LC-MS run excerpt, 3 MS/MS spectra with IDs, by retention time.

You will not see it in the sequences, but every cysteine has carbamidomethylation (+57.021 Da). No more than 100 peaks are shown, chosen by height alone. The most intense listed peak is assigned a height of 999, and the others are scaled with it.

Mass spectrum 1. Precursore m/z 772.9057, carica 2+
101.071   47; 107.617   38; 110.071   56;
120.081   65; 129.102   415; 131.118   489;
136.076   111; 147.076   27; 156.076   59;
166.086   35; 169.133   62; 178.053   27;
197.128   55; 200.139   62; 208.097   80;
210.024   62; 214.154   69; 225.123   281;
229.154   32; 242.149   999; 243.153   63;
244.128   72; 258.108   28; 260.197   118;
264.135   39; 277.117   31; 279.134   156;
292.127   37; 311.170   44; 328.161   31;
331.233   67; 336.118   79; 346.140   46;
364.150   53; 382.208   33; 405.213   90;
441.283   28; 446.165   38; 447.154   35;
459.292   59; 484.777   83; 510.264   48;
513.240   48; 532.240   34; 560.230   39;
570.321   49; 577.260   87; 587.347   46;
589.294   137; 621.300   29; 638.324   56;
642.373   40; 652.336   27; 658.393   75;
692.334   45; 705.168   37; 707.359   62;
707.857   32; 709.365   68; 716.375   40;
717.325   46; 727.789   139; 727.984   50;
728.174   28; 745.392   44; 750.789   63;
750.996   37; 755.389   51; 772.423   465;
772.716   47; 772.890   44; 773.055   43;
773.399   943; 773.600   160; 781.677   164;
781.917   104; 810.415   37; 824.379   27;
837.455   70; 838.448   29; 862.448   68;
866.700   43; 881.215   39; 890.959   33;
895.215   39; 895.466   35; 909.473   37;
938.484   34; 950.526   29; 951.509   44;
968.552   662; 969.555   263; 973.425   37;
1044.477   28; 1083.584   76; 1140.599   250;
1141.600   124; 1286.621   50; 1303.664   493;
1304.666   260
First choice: LQYGDPVNAQQAKL (0.99)
Protein match: Polypyrimidine tract-binding protein 2 (PTBP2, Q9UKA9)
Identified fragments: 260.197 y(2), 331.233 y(3), 459.292 y(4), 587.347 y(5), 658.393 y(6), 968.552 y(9), 484.777 y(9) 2+, 1083.584 y(10), 1140.599 y(11), 1303.664 y(12), 652.336 y(12) 2+, 242.149 b(2), 405.213 b(3), 577.260 b(5), 707.359 b(13) 2+, 441.283 y(4)-H2O, 570.321 y(5)-NH3, 225.123 b(2)-NH3, 560.230 b(5)-NH3, 214.154 a(2), 169.133 int. PV-CO, 197.128 int. PV, 200.139 int. AK, 264.135 int. QY-CO, 292.127 int. QY, 311.170 int. PVN, 328.161 int. AQQ, 336.118 int. YGD, 382.208 int. PVNA, 510.264 int. PVNAQ, 638.324 int. PVNAQQ, 101.071 imm(Q), 136.076 imm(Y), 243.153 b(2) isotope, 707.857 b(13) 2+ isotope, 969.555 y(9) isotope, 1141.600 y(11) isotope, 1304.666 y(12) isotope

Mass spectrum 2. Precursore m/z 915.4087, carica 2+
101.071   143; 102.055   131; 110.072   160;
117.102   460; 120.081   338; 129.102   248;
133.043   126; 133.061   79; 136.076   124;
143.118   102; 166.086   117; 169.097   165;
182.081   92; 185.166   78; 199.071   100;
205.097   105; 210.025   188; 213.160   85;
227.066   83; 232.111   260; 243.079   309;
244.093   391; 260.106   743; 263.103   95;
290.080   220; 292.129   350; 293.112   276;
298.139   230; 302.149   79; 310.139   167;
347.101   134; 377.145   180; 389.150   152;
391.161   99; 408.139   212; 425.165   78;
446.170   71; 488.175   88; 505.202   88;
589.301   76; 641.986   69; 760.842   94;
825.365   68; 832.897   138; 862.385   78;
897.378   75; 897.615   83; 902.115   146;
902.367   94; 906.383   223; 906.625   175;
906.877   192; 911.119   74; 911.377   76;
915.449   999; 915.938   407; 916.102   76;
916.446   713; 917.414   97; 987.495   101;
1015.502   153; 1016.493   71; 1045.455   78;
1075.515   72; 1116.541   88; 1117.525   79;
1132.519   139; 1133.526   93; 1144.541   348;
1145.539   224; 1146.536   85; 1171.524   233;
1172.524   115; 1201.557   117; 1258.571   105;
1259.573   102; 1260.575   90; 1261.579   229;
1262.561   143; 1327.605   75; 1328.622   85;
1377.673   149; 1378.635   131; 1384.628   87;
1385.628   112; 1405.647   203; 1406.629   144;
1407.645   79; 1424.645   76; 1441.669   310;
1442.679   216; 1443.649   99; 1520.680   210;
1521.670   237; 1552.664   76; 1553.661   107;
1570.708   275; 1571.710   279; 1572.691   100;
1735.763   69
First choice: VCEGGGVTRVEGGFDQY (0.99)
Protein match: ATP-binding cassette sub-family F member 3 (ABCF3, Q9NUQ8)
Identified fragments: 182.081 y(1), 310.139 y(2), 425.165 y(3), 1171.524 y(10), 1441.669 y(14), 1570.708 y(15), 260.106 b(2), 389.150 b(3), 446.170 b(4), 1015.502 b(10), 1144.541 b(11), 1201.557 b(12), 1258.571 b(13), 1405.647 b(14), 1520.680 b(15), 760.842 b(15) 2+, 292.129 y(2)-H2O, 293.112 y(2)-NH3, 408.139 y(3)-NH3, 1424.645 y(14)-NH3, 232.111 a(2), 987.495 a(10), 1116.541 a(11), 244.093 int. EGG, 347.101 int. CEG, 377.145 int. GGFD, 391.161 int. FDQ, 101.071 imm(Q), 102.055 imm(E), 120.081 imm(F), 133.043 imm(C(cam)), 136.076 imm(Y), 1145.539 b(11) isotope, 1146.536 b(11) 2nd isotope, 1172.524 y(10) isotope, 1259.573 b(13) isotope, 1260.575 b(13) 2nd isotope, 1442.679 y(14) isotope, 1521.670 b(15) isotope, 1571.710 y(15) isotope

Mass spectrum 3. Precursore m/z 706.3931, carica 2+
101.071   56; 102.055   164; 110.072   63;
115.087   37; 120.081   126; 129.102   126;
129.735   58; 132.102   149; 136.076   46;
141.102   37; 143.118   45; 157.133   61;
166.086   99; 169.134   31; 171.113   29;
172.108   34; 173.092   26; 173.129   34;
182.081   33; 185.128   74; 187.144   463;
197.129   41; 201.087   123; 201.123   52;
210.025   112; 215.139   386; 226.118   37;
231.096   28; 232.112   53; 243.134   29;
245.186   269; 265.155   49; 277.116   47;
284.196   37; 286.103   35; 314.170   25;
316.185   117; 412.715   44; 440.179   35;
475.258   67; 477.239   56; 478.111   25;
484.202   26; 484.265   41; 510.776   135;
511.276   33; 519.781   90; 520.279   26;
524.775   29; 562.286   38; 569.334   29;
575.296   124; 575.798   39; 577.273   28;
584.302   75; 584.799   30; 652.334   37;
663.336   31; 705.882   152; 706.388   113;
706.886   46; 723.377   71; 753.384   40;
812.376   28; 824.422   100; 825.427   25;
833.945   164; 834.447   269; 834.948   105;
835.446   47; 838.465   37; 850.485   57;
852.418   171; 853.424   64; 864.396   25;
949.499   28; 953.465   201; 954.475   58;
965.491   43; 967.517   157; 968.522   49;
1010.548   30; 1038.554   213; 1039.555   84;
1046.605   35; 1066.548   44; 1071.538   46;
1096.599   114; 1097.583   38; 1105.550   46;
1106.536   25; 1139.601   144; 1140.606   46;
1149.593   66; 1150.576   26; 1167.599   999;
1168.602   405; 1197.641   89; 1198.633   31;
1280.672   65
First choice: TLTPRPATEAELL (0.99)
Protein match: Protein deacetylase HDAC6 (HDAC6, Q9UBN7)
Identified fragments: 132.102 y(1), 245.186 y(2), 1096.599 y(10), 1197.641 y(11), 215.139 b(2), 316.185 b(3), 569.334 b(5), 967.517 b(9), 484.265 b(9) 2+, 1038.554 b(10), 519.781 b(10) 2+, 1167.599 b(11), 584.302 b(11) 2+, 1280.672 b(12), 197.129 b(2)-H2O, 949.499 b(9)-H2O, 475.258 b(9)-H2O 2+, 510.776 b(10)-H2O 2+, 1149.593 b(11)-H2O, 1150.576 b(11)-NH3, 575.296 b(11)-H2O 2+, 187.144 a(2), 1139.601 a(11), 706.388 parent 2+, 173.092 int. AT, 201.087 int. EA, 231.096 int. TE, 243.134 int. EL, 314.170 int. AEL, 102.055 imm(E), 511.276 b(10)-H2O 2+ isotope, 520.279 b(10) 2+ isotope, 575.798 b(11)-H2O 2+ isotope, 584.799 b(11) 2+ isotope, 706.886 parent 2+ isotope, 968.522 b(9) isotope, 1039.555 b(10) isotope, 1140.606 a(11) isotope, 1168.602 b(11) isotope

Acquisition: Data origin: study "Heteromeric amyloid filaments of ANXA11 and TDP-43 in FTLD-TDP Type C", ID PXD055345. In terms of species, the sample is from Homo sapiens. Sarkosyl-insoluble filaments, HFIP disassembly, urea, reduction/alkylation, chymotrypsin digestion, STAGE-tip fractionation (5-60% MeCN), nanoLC C18, Q Exactive Plus, DDA top15. The proteins underwent chymotrypsin digestion. How were the spectra acquired? On Q Exactive Plus, using HCD.